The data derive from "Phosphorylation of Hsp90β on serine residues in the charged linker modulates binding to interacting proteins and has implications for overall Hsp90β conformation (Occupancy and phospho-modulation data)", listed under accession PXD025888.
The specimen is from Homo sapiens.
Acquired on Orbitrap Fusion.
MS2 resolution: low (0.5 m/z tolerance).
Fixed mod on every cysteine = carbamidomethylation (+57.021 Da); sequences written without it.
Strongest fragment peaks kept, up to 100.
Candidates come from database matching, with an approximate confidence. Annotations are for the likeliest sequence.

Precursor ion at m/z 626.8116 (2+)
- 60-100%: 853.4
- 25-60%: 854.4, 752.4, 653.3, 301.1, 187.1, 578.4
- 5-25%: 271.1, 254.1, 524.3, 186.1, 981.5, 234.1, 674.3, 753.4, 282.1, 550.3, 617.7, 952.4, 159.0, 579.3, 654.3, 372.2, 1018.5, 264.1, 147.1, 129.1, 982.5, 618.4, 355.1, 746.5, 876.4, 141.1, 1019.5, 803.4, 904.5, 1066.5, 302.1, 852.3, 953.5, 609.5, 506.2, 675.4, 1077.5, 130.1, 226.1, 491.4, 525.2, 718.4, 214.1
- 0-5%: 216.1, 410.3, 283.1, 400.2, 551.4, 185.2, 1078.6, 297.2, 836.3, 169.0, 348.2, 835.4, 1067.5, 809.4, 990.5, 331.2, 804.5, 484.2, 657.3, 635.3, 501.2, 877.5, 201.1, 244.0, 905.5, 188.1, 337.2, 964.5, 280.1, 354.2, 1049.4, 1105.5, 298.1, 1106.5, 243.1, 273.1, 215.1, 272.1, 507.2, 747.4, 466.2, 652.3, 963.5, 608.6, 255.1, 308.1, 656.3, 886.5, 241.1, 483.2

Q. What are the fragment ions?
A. 185.2 y1 | 282.1 y2 | 410.3 y3 | 524.3 y4 | 653.3 y5 | 752.4 y6 | 853.4 y7 | 952.4 y8 | 1066.5 y9 | 187.1 b2 | 301.1 b3 | 400.2 b4 | 501.2 b5 | 264.1 y2-H2O | 635.3 y5-H2O | 835.4 y7-H2O | 169.0 b2-H2O | 483.2 b5-H2O | 484.2 b5-NH3 | 159.0 a2 | 273.1 a3 | 372.2 a4 | 617.7 precursor-H2O^2 | 525.2 y4 isotope | 654.3 y5 isotope | 753.4 y6 isotope | 854.4 y7 isotope | 1067.5 y9 isotope

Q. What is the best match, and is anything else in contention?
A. GENVTVENQPR(+10)
Chance of being right: 0.99

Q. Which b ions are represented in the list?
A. b2, b3, b4 and b5.

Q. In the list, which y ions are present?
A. y1, y2, y3, y4, y5, y6, y7, y8 and y9.

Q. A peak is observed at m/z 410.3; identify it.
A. m/z 410.3: y3, the last 3 residues (QPR), charge 1+.

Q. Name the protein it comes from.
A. Exocyst complex component 4 (EXOC4, Q96A65), residues 326 to 336.